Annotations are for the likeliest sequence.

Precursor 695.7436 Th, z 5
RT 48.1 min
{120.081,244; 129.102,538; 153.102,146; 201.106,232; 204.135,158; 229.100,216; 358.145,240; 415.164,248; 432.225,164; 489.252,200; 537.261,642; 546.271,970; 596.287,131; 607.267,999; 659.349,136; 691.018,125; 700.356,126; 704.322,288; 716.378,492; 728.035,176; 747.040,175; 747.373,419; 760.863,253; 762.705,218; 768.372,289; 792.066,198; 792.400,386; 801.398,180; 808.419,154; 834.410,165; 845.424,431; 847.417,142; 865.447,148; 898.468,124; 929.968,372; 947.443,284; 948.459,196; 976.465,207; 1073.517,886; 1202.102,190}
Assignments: 204.14 y2 | 432.23 y4 | 489.25 y5 | 546.27 y6 | 659.35 y7 | 716.38 y8 | 845.42 y9 | 976.47 y10 | 1073.52 y11 | 537.26 y11(2+) | 607.27 b5 | 704.32 b6 | 947.44 b8 | 596.29 b10(2+) | 760.86 b13(2+) | 834.41 b14(2+) | 700.36 b18(3+) | 768.37 b20(3+) | 801.40 b21(3+) | 129.10 y1-H2O | 201.11 PM-CO internal | 229.10 PM internal | 358.15 PME internal | 415.16 PMEG internal | 120.08 F immonium
Top candidate: MFGRDPKDPFSEIFKVFGM(+15.99)GVPMEGLGGPMGK
Posterior probability: 99%
Error: +4.9 ppm
Share of listed intensity explained: 73%
Bonds covered: 17 of 31
Taxon: Methanococcus maripaludis
Measured neutral mass: 3473.682 Da
Residues the ladder does not order: M1-D5, K7-D8, P9-F10, S11-I13, K15-G18, M19-G20, P29-M30, G31-K32

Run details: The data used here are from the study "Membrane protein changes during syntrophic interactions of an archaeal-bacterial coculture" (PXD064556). Species listed for the study: Nitratidesulfovibrio vulgaris str. Hildenborough and Methanococcus maripaludis S2. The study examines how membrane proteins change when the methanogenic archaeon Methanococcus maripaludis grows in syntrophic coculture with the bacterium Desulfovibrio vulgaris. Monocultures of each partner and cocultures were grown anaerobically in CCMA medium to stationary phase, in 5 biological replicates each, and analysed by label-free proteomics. The digestion used trypsin. Fragmentation was carried out by HCD, with Orbitrap Exploris 480 as the instrument.